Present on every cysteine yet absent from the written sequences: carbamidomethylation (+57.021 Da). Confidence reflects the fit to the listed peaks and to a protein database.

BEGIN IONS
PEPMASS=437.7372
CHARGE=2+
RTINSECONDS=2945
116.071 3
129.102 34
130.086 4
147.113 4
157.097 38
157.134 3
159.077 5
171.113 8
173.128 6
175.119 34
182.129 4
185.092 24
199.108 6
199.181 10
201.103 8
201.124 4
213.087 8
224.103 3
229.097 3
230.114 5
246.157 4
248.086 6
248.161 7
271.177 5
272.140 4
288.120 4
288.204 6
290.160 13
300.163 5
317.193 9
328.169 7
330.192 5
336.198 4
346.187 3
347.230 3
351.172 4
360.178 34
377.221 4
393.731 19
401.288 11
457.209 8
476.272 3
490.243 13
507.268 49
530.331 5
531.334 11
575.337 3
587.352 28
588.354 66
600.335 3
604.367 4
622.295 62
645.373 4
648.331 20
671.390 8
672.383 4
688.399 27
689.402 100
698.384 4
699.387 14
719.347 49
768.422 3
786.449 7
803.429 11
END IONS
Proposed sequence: ADTLEAVR
Confidence in the match: 40%
Runners-up: none of these 60%
Peak identities: 159.077 a2, 175.119 y1, 288.120 b3, 587.352 y5, 688.399 y6, 803.429 y7

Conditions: Organism(s): Mycobacterium tuberculosis H37Rv. Protease for the digest: trypsin. Instrument used: Orbitrap Eclipse.